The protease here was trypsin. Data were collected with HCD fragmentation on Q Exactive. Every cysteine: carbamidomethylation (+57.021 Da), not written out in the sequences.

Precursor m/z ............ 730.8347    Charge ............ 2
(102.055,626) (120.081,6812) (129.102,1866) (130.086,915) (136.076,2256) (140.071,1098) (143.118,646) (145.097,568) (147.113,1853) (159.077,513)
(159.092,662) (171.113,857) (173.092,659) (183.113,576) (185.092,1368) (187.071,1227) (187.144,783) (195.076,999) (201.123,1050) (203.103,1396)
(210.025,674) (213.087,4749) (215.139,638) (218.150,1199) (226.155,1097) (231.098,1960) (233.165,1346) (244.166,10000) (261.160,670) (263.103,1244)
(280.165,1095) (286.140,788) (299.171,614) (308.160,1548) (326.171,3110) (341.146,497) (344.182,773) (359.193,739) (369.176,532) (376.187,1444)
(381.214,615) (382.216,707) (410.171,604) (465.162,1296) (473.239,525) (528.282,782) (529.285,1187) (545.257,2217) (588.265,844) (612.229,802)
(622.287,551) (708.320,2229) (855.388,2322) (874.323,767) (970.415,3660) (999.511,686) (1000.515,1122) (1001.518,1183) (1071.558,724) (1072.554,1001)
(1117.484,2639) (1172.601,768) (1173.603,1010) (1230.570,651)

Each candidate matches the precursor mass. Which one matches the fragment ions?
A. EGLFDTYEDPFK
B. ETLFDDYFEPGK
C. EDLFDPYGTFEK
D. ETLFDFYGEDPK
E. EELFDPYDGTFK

D

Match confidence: 99%
Peak labels: 102.055: a1; 120.081: immonium F; 129.102: y1-18; 130.086: y1-17; 136.076: immonium Y; 147.113: y1; 159.077: int GE-28; 187.071: int GE; 187.144: int TL-28; 203.103: a2; 213.087: b2-18; 215.139: int TL; 226.155: y2-18; 231.098: b2; 233.165: int LF-28; 244.166: y2; 261.160: int LF; 263.103: int FD; 326.171: b3-18; 344.182: b3; 359.193: y3; 376.187: int LFD; 410.171: int FDF; 465.162: int YGED; 473.239: b4-18; 545.257: y5; 588.265: b5-18; 708.320: y6; 855.388: y7; 970.415: y8; 1117.484: y9; 1230.570: y10